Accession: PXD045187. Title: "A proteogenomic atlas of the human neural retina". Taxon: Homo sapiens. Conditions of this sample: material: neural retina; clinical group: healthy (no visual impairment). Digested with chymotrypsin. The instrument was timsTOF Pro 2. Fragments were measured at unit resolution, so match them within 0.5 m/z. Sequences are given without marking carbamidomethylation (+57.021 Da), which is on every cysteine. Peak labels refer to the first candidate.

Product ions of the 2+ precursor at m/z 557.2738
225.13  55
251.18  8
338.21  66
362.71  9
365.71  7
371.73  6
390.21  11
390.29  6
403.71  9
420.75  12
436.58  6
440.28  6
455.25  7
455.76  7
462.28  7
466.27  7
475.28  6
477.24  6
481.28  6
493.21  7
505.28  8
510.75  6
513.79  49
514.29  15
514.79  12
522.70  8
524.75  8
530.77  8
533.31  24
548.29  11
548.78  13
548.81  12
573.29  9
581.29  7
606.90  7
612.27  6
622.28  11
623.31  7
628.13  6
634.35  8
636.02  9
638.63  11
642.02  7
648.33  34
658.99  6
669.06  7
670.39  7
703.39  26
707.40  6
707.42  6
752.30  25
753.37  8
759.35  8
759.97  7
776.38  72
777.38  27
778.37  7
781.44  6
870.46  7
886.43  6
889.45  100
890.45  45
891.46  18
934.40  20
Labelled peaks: y3 = 462.28, y4 = 533.31, y5 = 648.33, y6 = 776.38, y7 = 889.45, y8^2 = 513.79, b2 = 225.13, b3 = 338.21, b4 = 466.27, b5 = 581.29, y6-NH3 = 759.35, b6-H2O = 634.35, precursor-H2O^2 = 548.29, y6 13C = 777.38, y7 13C = 890.45
Plausible peptides:
1) SHLQDATRW, probability 0.99
Chemical formula: C48H72N16O15
Mass error: -2.9 ppm
Matched intensity: 54%
Source protein: RNA-binding protein 10 (RBM10, P98175)
Neutral mass: 1112.533 Da
Stretches of unproven order: T7-W9